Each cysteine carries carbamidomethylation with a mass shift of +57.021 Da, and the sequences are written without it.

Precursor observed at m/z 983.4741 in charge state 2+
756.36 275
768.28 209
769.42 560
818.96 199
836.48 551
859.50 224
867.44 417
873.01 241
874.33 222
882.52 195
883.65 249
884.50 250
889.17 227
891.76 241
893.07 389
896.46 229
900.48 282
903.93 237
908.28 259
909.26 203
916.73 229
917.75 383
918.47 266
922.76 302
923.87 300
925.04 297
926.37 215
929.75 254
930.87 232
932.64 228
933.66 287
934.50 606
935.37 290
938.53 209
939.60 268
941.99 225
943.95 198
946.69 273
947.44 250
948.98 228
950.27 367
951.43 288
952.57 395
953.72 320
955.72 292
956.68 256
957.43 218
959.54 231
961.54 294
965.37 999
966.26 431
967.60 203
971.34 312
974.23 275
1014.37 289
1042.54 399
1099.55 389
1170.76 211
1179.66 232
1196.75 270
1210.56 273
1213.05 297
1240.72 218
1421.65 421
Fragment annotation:
y7+: 867.44
y8+: 1014.37
y10+: 1210.56
y12+: 1421.65
b7+: 756.36
b9+: 952.57
b10+: 1099.55
b9-H2O+: 934.50
b9-H2O+ 13C: 935.37
Possible identities:
  CGTLLPNPVFSQNNELY - good
Modified residues: only the fixed ones | Molecular formula: C87H132N22O28S | Intensity explained: 18% | Backbone bonds with an ion: 4 of 16 | Protein match: Cubilin (CUBN, O60494) | Protein's organism: Homo sapiens | Measured neutral mass: 1964.934 Da

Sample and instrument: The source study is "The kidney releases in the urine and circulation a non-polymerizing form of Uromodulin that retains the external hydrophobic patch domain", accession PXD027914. Species sampled: Homo sapiens. Sample conditions: method: Orbitrap Fusion Lumos, chymotrypsin digest, CID. Protease used: chymotrypsin. Acquired with CID fragmentation. MS2 resolution: low (0.5 m/z tolerance).